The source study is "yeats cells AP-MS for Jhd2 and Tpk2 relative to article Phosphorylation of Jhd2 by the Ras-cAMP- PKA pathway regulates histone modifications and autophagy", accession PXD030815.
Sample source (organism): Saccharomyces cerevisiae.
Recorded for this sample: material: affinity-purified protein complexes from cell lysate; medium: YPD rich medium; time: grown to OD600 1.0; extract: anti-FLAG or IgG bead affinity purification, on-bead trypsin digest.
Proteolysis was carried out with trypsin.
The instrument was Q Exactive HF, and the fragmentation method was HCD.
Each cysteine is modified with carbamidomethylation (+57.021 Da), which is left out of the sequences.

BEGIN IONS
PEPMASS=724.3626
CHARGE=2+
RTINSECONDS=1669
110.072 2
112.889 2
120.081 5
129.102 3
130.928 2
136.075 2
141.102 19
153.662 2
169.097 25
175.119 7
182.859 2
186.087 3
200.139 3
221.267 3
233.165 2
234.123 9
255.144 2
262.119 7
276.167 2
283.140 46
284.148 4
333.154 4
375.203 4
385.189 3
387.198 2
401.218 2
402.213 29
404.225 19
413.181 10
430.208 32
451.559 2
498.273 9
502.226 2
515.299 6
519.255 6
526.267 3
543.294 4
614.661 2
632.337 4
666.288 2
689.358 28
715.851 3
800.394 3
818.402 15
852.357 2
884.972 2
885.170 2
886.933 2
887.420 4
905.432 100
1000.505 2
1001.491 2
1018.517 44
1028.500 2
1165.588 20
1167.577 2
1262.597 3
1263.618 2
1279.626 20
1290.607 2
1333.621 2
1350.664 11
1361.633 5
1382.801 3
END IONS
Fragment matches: 175.12 y1+ +R | 276.17 y2+ +T | 404.23 y3+ +Q | 519.26 y4+ +D | 632.34 y5+ +L | 689.36 y6+ +G | 818.40 y7+ +E | 905.43 y8+ +S | 1018.52 y9+ +I | 1165.59 y10+ +F | 1279.63 y11+ +N | 1350.66 y12+ +A | 169.10 b2+ +PA | 283.14 b3+ +N | 430.21 b4+ +F | 543.29 b5+ +I | 387.20 y3-NH3+ | 502.23 y4-NH3+ | 800.39 y7-H2O+ | 887.42 y8-H2O+ | 1000.51 y9-H2O+ | 1001.49 y9-NH3+ | 1262.60 y11-NH3+ | 413.18 b4-NH3+ | 526.27 b5-NH3+ | 141.10 a2+ | 255.14 a3+ | 402.21 a4+ | 515.30 a5+ | 715.85 prec-NH3++ | 186.09 internal AN | 234.12 internal NF-CO | 262.12 internal NF | 333.15 internal ANF | 375.20 internal NFI | 120.08 immonium F
Match: PANFISEGLDQTR
Reliability: 99%
Competing matches: nothing close
Modifications: none
Molecular formula: C62H98N18O22
Calculated mass: 1446.7103 Da
Precursor error: +0.2 ppm
Explained intensity: 88%
Bonds covered: 12 of 12
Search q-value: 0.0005
Species: Saccharomyces cerevisiae
Neutral mass: 1446.711 Da
Residues whose order the peaks leave open: none